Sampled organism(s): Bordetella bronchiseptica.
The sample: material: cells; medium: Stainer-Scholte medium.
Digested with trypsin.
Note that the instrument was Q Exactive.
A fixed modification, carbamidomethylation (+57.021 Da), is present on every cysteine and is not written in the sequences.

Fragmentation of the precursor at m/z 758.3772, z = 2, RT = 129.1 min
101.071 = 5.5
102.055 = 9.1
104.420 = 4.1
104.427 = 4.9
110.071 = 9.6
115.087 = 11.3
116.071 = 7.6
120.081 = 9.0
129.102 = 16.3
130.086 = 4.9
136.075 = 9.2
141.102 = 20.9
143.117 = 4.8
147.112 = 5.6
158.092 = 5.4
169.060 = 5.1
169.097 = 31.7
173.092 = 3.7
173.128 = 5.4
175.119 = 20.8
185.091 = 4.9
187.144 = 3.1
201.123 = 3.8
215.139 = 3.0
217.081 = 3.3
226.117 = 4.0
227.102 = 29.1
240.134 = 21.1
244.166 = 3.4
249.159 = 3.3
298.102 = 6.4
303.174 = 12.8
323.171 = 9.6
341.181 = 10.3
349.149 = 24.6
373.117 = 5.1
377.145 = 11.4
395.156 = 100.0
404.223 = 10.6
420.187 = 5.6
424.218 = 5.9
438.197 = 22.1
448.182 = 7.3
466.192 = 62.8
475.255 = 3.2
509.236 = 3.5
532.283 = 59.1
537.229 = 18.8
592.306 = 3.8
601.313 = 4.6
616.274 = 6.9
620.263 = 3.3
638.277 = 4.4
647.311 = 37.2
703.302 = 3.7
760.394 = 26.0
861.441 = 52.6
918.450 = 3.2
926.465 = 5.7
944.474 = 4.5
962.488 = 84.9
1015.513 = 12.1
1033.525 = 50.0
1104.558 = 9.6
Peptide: QGEPAATTLDGATGAR (near certain, 99%)
Calculated mass: 1514.7325 Da
Share of listed intensity explained: 76%
Organism: Bordetella bronchiseptica
Stretches of unproven order: Q1-E3, G14-A15
What each peak is: 101.07 [a1] | 102.06 [imm(E)] | 141.10 [int(PA-CO)] | 158.09 [a2] | 169.06 [b2-NH3] | 169.10 [int(PA)] | 173.09 [int(AT)] | 175.12 [y1] | 187.14 [int(TL-CO)] | 215.14 [int(TL)] | 227.10 [int(EP)] | 240.13 [int(PAA)] | 298.10 [b3-NH3] | 303.17 [y3] | 341.18 [int(PAAT)] | 395.16 [b4-NH3] | 404.22 [y4] | 466.19 [b5-NH3] | 475.26 [y5] | 532.28 [y6] | 537.23 [b6-NH3] | 592.31 [y13-H2O++] | 601.31 [y13++] | 638.28 [b7-NH3] | 647.31 [y7] | 760.39 [y8] | 861.44 [y9] | 944.47 [y10-H2O] | 962.49 [y10] | 1015.51 [y11-H2O] | 1033.53 [y11] | 1104.56 [y12]